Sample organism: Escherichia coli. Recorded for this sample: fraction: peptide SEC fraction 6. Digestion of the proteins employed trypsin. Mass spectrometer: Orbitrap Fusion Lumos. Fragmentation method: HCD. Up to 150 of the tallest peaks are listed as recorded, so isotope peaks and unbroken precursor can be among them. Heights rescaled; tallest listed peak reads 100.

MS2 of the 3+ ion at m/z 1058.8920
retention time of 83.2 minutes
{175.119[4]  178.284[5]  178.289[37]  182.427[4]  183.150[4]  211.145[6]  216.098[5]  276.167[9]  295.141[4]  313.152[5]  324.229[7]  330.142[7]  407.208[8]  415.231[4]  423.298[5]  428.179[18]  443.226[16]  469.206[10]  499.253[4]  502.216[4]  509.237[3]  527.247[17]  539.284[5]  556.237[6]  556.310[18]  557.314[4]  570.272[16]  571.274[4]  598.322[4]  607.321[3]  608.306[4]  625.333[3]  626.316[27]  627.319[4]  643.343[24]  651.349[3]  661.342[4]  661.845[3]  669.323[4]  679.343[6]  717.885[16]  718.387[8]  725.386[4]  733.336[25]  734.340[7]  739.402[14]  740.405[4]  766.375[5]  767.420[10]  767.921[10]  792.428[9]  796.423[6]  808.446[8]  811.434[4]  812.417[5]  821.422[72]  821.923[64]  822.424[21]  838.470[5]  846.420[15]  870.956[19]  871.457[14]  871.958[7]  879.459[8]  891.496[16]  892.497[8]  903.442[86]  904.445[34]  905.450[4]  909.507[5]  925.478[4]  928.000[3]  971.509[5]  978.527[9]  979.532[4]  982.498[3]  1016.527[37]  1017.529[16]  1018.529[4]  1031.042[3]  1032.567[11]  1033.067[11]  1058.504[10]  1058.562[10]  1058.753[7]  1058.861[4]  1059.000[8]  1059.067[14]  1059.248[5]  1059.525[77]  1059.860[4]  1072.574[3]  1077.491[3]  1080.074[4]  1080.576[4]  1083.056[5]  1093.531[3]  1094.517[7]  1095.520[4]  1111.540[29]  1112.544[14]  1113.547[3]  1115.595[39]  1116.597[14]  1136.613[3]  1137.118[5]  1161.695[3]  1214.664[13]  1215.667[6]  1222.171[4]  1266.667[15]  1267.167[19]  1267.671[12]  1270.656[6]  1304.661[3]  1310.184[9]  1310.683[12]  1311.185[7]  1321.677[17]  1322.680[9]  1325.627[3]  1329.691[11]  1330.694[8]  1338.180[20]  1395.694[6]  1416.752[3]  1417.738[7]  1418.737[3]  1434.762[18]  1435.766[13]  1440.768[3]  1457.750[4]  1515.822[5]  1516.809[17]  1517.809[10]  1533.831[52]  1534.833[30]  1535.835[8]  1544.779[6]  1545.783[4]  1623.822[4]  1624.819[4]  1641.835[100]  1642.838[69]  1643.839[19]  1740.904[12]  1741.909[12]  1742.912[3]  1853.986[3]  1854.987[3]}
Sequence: TNNILSPANGEPIIVPSQDVVLGLYYMTR (firm, 99%)
Calculated mass: 3173.6431 Da
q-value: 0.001
Observed mass: 3173.654 Da
Cleavage: one end was not made by the enzyme
Fragment assignments: y1 at 175.119; int(PI-CO) at 183.150; int(PI) at 211.145; b2 at 216.098; y2 at 276.167; int(PSQ-H2O) at 295.141; int(PSQ) at 313.152; int(PII) at 324.229; b3 at 330.142; y3 at 407.208; a4 at 415.231; int(PIIV) at 423.298; int(PSQD) at 428.179; b4 at 443.226; int(PANGE) at 469.206; int(PSQDV) at 527.247; b5-NH3 at 539.284; b5 at 556.310; b5 M+1 at 557.314; y4 at 570.272; y4 M+1 at 571.274; b6-H2O at 625.333; b6-NH3 at 626.316; b6-NH3 M+1 at 627.319; b6 at 643.343; y5 at 733.336; y5 M+1 at 734.340; b8 at 811.434; y14-H2O 2+ at 812.417; y14 2+ at 821.422; y14 2+ M+1 at 821.923; y14 2+ M+2 at 822.424; y6 at 846.420; y15 2+ at 870.956; y15 2+ M+1 at 871.457; y15 2+ M+2 at 871.958; y7 at 903.442; y7 M+1 at 904.445; y7 M+2 at 905.450; b9 at 925.478; b10 at 982.498; y8 at 1016.527; y8 M+1 at 1017.529; y8 M+2 at 1018.529; y18 2+ at 1032.567; y18 2+ M+1 at 1033.067; b11-H2O at 1093.531; b11-NH3 at 1094.517; b11-NH3 M+1 at 1095.520; b11 at 1111.540; b11 M+1 at 1112.544; b11 M+2 at 1113.547; y9 at 1115.595; y9 M+1 at 1116.597; y10 at 1214.664; y10 M+1 at 1215.667; y23 2+ at 1266.667; y23 2+ M+1 at 1267.167; y23 2+ M+2 at 1267.671; b13-NH3 at 1304.661; y24 2+ at 1310.184; y24 2+ M+1 at 1310.683; y24 2+ M+2 at 1311.185; b13 at 1321.677; b13 M+1 at 1322.680; y11 at 1329.691; y11 M+1 at 1330.694; b14-H2O at 1416.752; b14-NH3 at 1417.738; b14-NH3 M+1 at 1418.737; b14 at 1434.762; b14 M+1 at 1435.766; y12 at 1457.750; b15-H2O at 1515.822; b15-NH3 at 1516.809; b15-NH3 M+1 at 1517.809; b15 at 1533.831; b15 M+1 at 1534.833; b15 M+2 at 1535.835; y13 at 1544.779; y13 M+1 at 1545.783; y14-H2O at 1623.822; y14-H2O M+1 at 1624.819; y14 at 1641.835; y14 M+1 at 1642.838; y14 M+2 at 1643.839; y15 at 1740.904; y15 M+1 at 1741.909; y15 M+2 at 1742.912; y16 at 1853.986; y16 M+1 at 1854.987